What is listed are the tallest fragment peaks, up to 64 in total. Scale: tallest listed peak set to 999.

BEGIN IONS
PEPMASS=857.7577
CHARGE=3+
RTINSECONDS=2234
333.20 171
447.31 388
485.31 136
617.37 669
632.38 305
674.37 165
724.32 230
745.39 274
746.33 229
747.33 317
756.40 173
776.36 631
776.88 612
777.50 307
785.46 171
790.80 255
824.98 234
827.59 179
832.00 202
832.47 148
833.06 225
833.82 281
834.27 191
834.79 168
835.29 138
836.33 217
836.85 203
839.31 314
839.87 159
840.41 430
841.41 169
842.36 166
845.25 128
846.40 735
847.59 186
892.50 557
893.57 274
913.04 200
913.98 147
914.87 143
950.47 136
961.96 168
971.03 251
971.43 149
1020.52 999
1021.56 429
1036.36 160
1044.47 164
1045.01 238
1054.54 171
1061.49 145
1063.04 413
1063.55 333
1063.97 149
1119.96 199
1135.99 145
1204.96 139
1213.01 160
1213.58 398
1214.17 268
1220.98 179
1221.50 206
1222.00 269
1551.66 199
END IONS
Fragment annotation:
y2 333.20
y3 447.31
b5 485.31
y5 617.37
b6 632.38
y11^2 674.37
y6 745.39
b7 747.33
b14^2 776.36
b15^2 840.41
b8 846.40
b8 M+1 847.59
y7 892.50
y7 M+1 893.57
y15^2 913.04
y8 1020.52
y8 M+1 1021.56
b10-NH3 or y17^2 1044.47
b10 1061.49
b19^2 1063.04
b20^2 1119.96
b21^2 1213.58
b14 1551.66
ID: AITQAFDVNTYNNVQFQGLNWK
Confidence: 0.99
Protein: Extracellular solute-binding protein, family 5 (Blon_2419, B7GP78)
Location: 343-364
Observed mass: 2570.251 Da

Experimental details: Species in the dataset: Bifidobacterium longum subsp. infantis and Bifidobacterium longum subsp. infantis ATCC 15697 = JCM 1222 = DSM 20088. Experimental condition: strain: ATCC 15697 (UMA 272); material: cells; medium: modified MRS with L-cysteine 0.03% only; time: mid-exponential phase. The proteins were cleaved with trypsin. Acquired on Orbitrap Fusion. Fragments were measured at unit resolution, so match them within 0.5 m/z.